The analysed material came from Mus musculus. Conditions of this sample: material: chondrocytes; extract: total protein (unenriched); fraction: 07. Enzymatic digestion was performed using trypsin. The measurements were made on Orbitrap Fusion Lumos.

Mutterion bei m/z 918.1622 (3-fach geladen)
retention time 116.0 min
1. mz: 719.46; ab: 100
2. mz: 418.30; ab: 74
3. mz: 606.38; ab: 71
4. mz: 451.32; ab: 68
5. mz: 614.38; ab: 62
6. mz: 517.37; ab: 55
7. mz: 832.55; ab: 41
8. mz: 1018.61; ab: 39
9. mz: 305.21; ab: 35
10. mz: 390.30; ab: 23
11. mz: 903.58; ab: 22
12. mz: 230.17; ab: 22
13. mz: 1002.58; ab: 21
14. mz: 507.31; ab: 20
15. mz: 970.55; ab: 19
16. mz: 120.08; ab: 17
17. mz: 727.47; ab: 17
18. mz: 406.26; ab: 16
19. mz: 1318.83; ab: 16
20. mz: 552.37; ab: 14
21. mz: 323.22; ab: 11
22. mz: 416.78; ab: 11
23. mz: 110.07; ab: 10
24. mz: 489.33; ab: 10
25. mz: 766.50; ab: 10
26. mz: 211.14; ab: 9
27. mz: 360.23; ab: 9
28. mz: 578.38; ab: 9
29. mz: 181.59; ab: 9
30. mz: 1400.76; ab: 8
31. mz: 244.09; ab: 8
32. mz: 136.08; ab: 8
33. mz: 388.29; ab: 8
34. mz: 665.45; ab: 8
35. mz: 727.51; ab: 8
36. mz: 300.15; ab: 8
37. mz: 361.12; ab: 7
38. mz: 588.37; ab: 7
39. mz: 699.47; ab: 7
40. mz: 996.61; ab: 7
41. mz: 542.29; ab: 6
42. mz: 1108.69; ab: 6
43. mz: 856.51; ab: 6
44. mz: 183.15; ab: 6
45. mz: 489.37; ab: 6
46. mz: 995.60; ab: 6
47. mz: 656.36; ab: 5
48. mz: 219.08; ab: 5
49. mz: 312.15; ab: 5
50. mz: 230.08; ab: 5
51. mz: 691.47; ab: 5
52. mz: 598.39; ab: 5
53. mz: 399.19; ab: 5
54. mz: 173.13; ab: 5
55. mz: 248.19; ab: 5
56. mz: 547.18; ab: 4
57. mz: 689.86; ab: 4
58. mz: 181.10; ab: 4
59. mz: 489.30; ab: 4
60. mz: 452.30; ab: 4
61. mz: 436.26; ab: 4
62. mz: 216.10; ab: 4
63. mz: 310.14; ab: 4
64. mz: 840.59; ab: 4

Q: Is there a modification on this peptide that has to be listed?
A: Yes, a TMTpro tag on the N-terminus and a TMTpro tag on K19.

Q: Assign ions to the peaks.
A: b4 (719.46) | b3 (606.38) | y1 (451.32) | y2 (614.38) | b5 (832.55) | b7 (1018.61) | intact tag (305.21) | b6 (903.58) | b2 (507.31) | y5 (970.55) | imm. F (120.08) | y3 (727.47) | b1 (406.26) | a3 (578.38) | int NE (244.09) | imm. Y (136.08) | int LAD (300.15) | int DMN (361.12) | b3-H2O (588.37) | y4 (856.51) | int ND (230.08) | a4 (691.47) | b2-H2O (489.30) | int NE-CO (216.10)

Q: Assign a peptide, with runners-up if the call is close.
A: (tmtpro)-TTVLLADMNDFGTVNEIYK(tmtpro)
Chance of being right: 99%

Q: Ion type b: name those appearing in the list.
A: b1, b2, b3, b4, b5, b6 and b7.

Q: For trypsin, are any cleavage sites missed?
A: No missed sites.

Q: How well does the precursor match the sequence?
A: The error is -0.1 ppm relative to the theoretical m/z of 918.1623.